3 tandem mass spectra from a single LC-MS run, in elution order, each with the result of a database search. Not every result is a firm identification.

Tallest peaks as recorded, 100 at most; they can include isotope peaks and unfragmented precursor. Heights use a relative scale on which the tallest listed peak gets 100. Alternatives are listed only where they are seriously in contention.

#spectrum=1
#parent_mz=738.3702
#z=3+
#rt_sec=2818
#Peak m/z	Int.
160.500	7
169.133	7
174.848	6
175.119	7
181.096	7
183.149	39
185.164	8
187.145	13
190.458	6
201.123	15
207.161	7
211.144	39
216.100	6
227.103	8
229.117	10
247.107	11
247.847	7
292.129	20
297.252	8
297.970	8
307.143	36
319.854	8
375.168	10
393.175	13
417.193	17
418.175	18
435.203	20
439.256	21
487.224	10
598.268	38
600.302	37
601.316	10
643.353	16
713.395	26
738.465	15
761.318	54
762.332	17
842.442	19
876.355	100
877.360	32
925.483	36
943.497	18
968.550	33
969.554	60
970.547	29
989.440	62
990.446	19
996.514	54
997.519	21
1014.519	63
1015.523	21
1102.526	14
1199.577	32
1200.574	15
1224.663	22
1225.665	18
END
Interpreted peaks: 307.143 [y2]; 435.203 [y3]; 598.268 [y4]; 876.355 [y6]; 989.440 [y7]; 1102.526 [y8]; 1199.577 [y9]; 201.123 [b2]; 713.395 [b6]; 842.442 [b7]; 943.497 [b8]; 1014.519 [b9]; 1224.663 [b11]; 417.193 [y3-H2O]; 418.175 [y3-NH3]; 925.483 [b8-H2O]; 996.514 [b9-H2O]; 183.149 [internal-PL-CO]; 211.144 [internal-PL]; 229.117 [internal-ID]; 292.129 [internal-YQ]; 439.256 [internal-PLID]; 877.360 [y6 isotope]; 990.446 [y7 isotope]; 997.519 [b9-H2O isotope]; 1015.523 [b9 isotope]; 1200.574 [y9 isotope]; 1225.665 [b11 isotope]
Leading candidate: LSVYHLETAPLIDYYQC(+57.02)K (99%)

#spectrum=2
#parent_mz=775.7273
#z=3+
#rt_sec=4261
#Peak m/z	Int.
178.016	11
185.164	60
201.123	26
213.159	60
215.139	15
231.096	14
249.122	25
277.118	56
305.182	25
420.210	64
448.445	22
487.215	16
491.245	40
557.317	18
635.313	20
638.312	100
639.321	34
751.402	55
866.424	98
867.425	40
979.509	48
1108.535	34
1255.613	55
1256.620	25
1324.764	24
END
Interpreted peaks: no ion series assigned
Leading candidate: no peptide assigned

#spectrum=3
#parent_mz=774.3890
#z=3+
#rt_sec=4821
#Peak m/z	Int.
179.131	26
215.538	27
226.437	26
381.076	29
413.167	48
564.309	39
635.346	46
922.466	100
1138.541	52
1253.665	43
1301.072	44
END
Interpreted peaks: 564.309 [y4]; 635.346 [y5]; 922.466 [y8]; 1138.541 [y10]; 413.167 [b4-H2O]
Leading candidate: EVSDALLAAIAEDTSEAAEFIR (60%)

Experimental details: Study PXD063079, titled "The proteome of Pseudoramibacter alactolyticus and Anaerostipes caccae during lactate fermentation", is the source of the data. The study covers Anaerostipes caccae and Pseudoramibacter alactolyticus. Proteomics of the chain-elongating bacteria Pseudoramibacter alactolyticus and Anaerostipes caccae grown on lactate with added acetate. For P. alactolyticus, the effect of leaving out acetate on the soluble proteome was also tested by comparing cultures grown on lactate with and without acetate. Sample details: material: cells; time: mid-exponential phase. Digestion enzyme: trypsin. The mass spectrometer used was Q Exactive, with HCD as the fragmentation method.